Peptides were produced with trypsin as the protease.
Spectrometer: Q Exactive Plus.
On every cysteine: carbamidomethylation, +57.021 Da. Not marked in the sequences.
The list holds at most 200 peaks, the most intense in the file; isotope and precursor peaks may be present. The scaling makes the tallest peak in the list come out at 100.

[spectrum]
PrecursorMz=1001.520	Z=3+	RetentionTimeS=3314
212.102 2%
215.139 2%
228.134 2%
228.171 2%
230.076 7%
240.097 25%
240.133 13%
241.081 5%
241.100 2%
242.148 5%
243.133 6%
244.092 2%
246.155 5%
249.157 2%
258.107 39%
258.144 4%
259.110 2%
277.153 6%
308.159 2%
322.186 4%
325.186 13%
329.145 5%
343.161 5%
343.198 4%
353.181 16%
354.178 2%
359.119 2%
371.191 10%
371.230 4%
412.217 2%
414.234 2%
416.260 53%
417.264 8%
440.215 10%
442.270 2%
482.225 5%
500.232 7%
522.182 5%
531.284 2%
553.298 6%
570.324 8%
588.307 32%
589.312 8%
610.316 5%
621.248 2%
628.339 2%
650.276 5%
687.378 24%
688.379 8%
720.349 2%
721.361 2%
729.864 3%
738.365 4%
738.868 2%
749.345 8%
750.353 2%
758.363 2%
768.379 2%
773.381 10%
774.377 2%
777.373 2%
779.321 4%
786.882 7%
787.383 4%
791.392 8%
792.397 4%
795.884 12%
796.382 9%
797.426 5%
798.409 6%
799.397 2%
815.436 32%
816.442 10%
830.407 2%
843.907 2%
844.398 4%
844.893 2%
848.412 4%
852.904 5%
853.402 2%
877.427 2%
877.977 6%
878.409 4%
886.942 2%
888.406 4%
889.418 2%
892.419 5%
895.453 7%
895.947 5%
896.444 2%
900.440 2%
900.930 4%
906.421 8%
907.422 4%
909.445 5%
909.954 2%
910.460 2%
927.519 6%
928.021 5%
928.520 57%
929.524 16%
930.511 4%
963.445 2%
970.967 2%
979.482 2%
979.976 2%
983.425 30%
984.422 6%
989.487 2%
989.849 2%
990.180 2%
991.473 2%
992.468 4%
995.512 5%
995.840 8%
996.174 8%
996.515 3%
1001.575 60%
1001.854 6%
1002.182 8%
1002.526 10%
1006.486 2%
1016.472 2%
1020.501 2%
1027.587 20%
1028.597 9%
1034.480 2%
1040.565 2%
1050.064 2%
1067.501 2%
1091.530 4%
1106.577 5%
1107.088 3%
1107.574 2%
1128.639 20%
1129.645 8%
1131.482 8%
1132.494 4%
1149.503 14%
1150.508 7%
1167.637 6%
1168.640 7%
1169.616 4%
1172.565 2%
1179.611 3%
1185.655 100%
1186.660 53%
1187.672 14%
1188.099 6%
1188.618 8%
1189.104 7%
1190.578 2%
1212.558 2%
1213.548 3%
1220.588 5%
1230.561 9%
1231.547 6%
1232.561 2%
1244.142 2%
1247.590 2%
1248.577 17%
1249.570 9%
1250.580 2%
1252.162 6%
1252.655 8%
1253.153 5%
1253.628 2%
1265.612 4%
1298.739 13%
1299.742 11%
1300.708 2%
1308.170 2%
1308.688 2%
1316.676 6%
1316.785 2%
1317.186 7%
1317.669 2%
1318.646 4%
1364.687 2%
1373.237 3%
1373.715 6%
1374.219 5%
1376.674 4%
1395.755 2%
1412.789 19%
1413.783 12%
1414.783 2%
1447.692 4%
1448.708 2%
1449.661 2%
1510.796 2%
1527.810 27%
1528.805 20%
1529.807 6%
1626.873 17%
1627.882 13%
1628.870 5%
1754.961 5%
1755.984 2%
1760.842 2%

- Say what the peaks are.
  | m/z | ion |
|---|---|
| 246.155 | y2 |
| 416.260 | y4 |
| 531.284 | y5 |
| 588.307 | y6 |
| 687.378 | y7 |
| 815.436 | y8 |
| 928.520 | y9 |
| 1027.587 | y10 |
| 1128.639 | y11 |
| 1185.655 | y12 |
| 1298.739 | y13 |
| 1412.789 | y14 |
| 1527.810 | y15 |
| 1626.873 | y16 |
| 1754.961 | y17 |
| 877.977 | y17 2+ |
| 927.519 | y18 2+ |
| 1106.577 | y21 2+ |
| 1188.099 | y22 2+ |
| 1252.162 | y23 2+ |
| 1316.676 | y24 2+ |
| 1373.237 | y25 2+ |
| 258.107 | b2 |
| 371.191 | b3 |
| 500.232 | b4 |
| 791.392 | b6 |
| 906.421 | b7 |
| 1034.480 | b8 |
| 1149.503 | b9 |
| 1248.577 | b10 |
| 1376.674 | b11 |
| 738.365 | b12 2+ |
| 795.884 | b13 2+ |
| 852.904 | b14 2+ |
| 909.445 | b15 2+ |
| 797.426 | y8-H2O |
| 798.409 | y8-NH3 |
| 1167.637 | y12-H2O |
| 1168.640 | y12-NH3 |
| 1395.755 | y14-NH3 |
| 1510.796 | y15-NH3 |
| 1040.565 | y20-NH3 2+ |
| 1179.611 | y22-NH3 2+ |
| 1308.170 | y24-NH3 2+ |
| 240.097 | b2-H2O |
| 241.081 | b2-NH3 |
| 353.181 | b3-H2O |
| 482.225 | b4-H2O |
| 610.316 | b5-H2O |
| 773.381 | b6-H2O |
| 888.406 | b7-H2O |
| 1016.472 | b8-H2O |
| 1131.482 | b9-H2O |
| 1230.561 | b10-H2O |
| 1231.547 | b10-NH3 |
| 729.864 | b12-NH3 2+ |
| 786.882 | b13-H2O 2+ |
| 843.907 | b14-H2O 2+ |
| 844.398 | b14-NH3 2+ |
| 900.440 | b15-H2O 2+ |
| 900.930 | b15-NH3 2+ |
| 979.482 | b17-H2O 2+ |
| 343.198 | a3 |
| 1006.486 | a8 |
| 995.512 | precursor-H2O 3+ |
| 215.139 | IE-CO internal |
| 228.134 | NI internal |
| 228.171 | VK internal |
| 230.076 | DN internal |
| 240.133 | EK-H2O internal |
| 242.148 | QI internal |
| 243.133 | IE internal |
| 244.092 | DQ internal |
| 258.144 | EK internal |
| 329.145 | VDN internal |
| 343.161 | QDV internal |
| 359.119 | DQD internal |
| 371.230 | IEK internal |
| 522.182 | YDQD internal |
| 241.100 | b2-H2O 13C |
| 259.110 | b2 13C |
| 417.264 | y4 13C |
| 589.312 | y6 13C |
| 688.379 | y7 13C |
| 738.868 | b12 2+ 13C |
| 787.383 | b13-H2O 2+ 13C |
| 792.397 | b6 13C |
| 796.382 | b13 2+ 13C |
| 816.442 | y8 13C |
| 844.893 | b14-NH3 2+ 13C |
| 853.402 | b14 2+ 13C |
| 907.422 | b7 13C |
| 909.954 | b15 2+ 13C |
| 910.460 | b15 2+ 13C2 |
| 928.021 | y18 2+ 13C |
| 929.524 | y9 13C |
| 979.976 | b17-H2O 2+ 13C |
| 995.840 | precursor-H2O 3+ 13C |
| 996.174 | precursor-H2O 3+ 13C2 |
| 996.515 | precursor-H2O 3+ 13C3 |
| 1028.597 | y10 13C |
| 1107.088 | y21 2+ 13C |
| 1129.645 | y11 13C |
| 1132.494 | b9-H2O 13C |
| 1150.508 | b9 13C |
| 1186.660 | y12 13C |
| 1187.672 | y12 13C2 |
| 1232.561 | b10-NH3 13C |
| 1249.570 | b10 13C |
| 1250.580 | b10 13C2 |
| 1252.655 | y23 2+ 13C |
| 1253.153 | y23 2+ 13C2 |
| 1299.742 | y13 13C |
| 1317.186 | y24 2+ 13C |
| 1413.783 | y14 13C |
| 1414.783 | y14 13C2 |
| 1528.805 | y15 13C |
| 1529.807 | y15 13C2 |
| 1627.882 | y16 13C |

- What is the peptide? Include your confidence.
  EQIEKYDQDVKVDNIGTVLQVGDGIAR (confident)